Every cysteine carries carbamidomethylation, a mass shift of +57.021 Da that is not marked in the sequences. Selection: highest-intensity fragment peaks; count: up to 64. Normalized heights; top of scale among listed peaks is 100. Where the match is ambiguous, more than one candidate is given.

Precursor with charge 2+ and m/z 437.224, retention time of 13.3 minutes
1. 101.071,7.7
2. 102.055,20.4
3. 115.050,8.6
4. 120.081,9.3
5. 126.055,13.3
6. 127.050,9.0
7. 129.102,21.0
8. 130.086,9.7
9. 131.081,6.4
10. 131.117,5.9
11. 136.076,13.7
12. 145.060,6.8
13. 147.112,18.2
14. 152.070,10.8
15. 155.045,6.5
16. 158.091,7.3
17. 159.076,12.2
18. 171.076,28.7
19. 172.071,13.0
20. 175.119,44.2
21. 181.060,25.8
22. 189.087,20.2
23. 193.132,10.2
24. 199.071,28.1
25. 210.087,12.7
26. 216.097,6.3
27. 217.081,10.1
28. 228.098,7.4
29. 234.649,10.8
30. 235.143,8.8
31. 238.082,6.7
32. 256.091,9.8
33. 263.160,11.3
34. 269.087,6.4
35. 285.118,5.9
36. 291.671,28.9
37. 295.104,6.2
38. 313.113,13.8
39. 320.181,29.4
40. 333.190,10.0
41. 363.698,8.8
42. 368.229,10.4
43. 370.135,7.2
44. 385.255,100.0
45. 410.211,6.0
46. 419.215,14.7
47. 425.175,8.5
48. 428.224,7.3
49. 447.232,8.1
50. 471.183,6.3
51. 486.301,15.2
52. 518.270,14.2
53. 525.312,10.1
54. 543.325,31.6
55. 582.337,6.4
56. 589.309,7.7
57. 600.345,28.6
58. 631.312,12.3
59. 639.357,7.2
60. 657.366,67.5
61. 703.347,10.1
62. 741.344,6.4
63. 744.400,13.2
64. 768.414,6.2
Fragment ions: 102.055 -> a1; 115.050 -> internal GG; 127.050 -> internal SG-H2O; 131.081 -> internal GT-CO; 145.060 -> internal SG; 158.091 -> y1-NH3; 159.076 -> internal GT; 172.071 -> internal GGG; 175.119 -> y1; 189.087 -> a2; 199.071 -> b2-H2O; 216.097 -> internal GGT; 217.081 -> b2; 234.649 -> y4-H2O^2+; 235.143 -> y4-NH3^2+; 256.091 -> b3-H2O; 263.160 -> y5-H2O^2+; 291.671 -> y6-H2O^2+; 313.113 -> b4-H2O; 320.181 -> y7-H2O^2+; 363.698 -> y8-H2O^2+; 368.229 -> y3-NH3; 370.135 -> b5-H2O; 385.255 -> y3; 471.183 -> b6-H2O; 486.301 -> y4; 525.312 -> y5-H2O; 543.325 -> y5; 582.337 -> y6-H2O; 600.345 -> y6; 639.357 -> y7-H2O; 657.366 -> y7; 744.400 -> y8
Ranking:
#1 ESGGGTPLR	0.99
PTMs: none | Formula: C35H60N12O14 | Calculated monoisotopic mass: 872.4352 Da | Share of listed intensity explained: 65% | Cleavages seen: 7 of 8 | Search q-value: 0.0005 | Protein's organism: Marchantia polymorpha | Neutral mass: 872.433 Da

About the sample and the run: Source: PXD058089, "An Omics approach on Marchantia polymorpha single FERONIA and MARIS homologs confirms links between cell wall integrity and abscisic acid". The sample is from Marchantia polymorpha. The sample: run type: fraction series; material: thallus with rhizoids; pooled conditions: Tak-1, Tak-2, Mpfer-1, Mpmri-1; extract: strong cation exchange fractionation; fraction: SCX fraction 5. Proteins were subjected to digestion with trypsin. Instrument: Q Exactive Plus, HCD.